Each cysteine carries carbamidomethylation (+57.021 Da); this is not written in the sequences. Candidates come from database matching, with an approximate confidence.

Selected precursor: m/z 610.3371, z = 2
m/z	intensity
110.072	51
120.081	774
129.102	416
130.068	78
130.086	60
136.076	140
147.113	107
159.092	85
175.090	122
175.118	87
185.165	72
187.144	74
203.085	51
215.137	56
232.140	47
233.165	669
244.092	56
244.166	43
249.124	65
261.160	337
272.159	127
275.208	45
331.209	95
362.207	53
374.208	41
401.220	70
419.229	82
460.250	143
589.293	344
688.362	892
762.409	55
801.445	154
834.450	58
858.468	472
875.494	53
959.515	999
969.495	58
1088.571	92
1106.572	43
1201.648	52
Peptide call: LFTGIVEEVGR (very strong)
Modifications: none; Matched intensity: 74%; Cleavages seen: 9 of 10; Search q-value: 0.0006; Source protein: Riboflavin synthase (LOC100840951, I1IHS9); Protein positions: 72-82; Protein's organism: Brachypodium distachyon; Precursor neutral mass: 1218.660 Da; Order not shown by the fragments: L1-F2
Fragment annotation:
mz,ion
120.081,imm(F)
175.118,y1+
232.140,y2+
233.165,a2+
249.124,int. FT
261.160,b2+
272.159,int. TGI
331.209,y3+
362.207,b3+
419.229,b4+
460.250,y4+
589.293,y5+
688.362,y6+
801.445,y7+
858.468,y8+
959.515,y9+
1088.571,y10-H2O+

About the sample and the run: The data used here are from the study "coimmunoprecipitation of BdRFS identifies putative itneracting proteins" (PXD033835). Material from Brachypodium distachyon was analysed. Enzyme used for proteolysis: trypsin. Note that the instrument was Q Exactive HF. Processing: isotope clusters collapsed and converted to charge 1; other peaks left as measured.